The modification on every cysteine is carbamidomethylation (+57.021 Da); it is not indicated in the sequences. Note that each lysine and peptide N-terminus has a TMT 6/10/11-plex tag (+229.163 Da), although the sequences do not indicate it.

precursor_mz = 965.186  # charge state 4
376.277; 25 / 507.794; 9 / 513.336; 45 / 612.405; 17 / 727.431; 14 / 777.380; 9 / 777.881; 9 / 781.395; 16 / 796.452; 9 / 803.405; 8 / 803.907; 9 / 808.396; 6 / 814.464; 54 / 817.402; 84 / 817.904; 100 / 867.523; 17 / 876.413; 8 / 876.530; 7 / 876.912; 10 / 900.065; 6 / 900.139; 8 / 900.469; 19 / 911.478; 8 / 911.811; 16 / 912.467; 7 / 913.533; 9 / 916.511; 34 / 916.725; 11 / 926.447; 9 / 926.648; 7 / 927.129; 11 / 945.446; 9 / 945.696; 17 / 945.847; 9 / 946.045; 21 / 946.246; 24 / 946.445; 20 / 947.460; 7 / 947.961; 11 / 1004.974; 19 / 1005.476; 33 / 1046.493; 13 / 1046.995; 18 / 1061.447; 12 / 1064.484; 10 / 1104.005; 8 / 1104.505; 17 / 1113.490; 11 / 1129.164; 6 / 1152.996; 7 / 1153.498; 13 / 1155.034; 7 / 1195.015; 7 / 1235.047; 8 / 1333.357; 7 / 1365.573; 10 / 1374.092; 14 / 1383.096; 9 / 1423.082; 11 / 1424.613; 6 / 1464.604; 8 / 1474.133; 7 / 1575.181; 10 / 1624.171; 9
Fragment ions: {"y(1)": 376.277, "y(7)++": 507.794, "y(2)": 513.336, "y(3)": 612.405, "y(4)": 727.431, "y(11)++": 777.380, "y(11)++ 13C": 777.881, "y(5)-H2O": 796.452, "b(9)-H2O++": 808.396, "y(5)": 814.464, "b(9)++": 817.402, "b(9)++ 13C": 817.904, "y(13)-H3PO4++": 876.413, "y(13)-H3PO4++ 13C": 876.912, "y(6)": 913.533, "b(11)++": 947.460, "b(11)++ 13C": 947.961, "b(12)++": 1004.974, "b(12)++ 13C": 1005.476, "b(13)-H3PO4++": 1046.493, "b(13)-H3PO4++ 13C": 1046.995, "b(6)": 1061.447, "b(14)-H3PO4++": 1104.005, "b(14)-H3PO4++ 13C": 1104.505, "b(14)++": 1152.996, "b(14)++ 13C": 1153.498, "b(15)-NH3++": 1195.015}
Candidate sequences: {"CEYSYETNKPYDT[+79.9663]DTCYDTVSDVHK": 0.98}
Formula: C155[13C]12H249N35[15N]3O60PS2
Calculated mass: 3856.7094 Da
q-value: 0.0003
Source protein: Peptidase, putative (PF3D7_0321500, O97289)
Position in protein: 506-530
Order not fixed by the main ion series: C1-E6, T7-K9, P10-Y11, T13-D14, T15-D18

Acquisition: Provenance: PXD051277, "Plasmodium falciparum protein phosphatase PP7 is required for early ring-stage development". The sample was taken from Plasmodium falciparum 3D7. Experimental condition: strain: 3D7 DiCre PP7-HA:loxP; material: schizonts (saponin-lysed parasite pellet); medium: RPMI 1640 with Albumax II in human erythrocytes; extract: SMOAC phosphopeptide enrichment, basic reversed-phase fractionation; tmt channels: vehicle (DMSO) vs rapamycin-induced PP7 disruption, 5 each; fraction: fraction 4. The digest was prepared with trypsin. Setup: Orbitrap Eclipse, CID.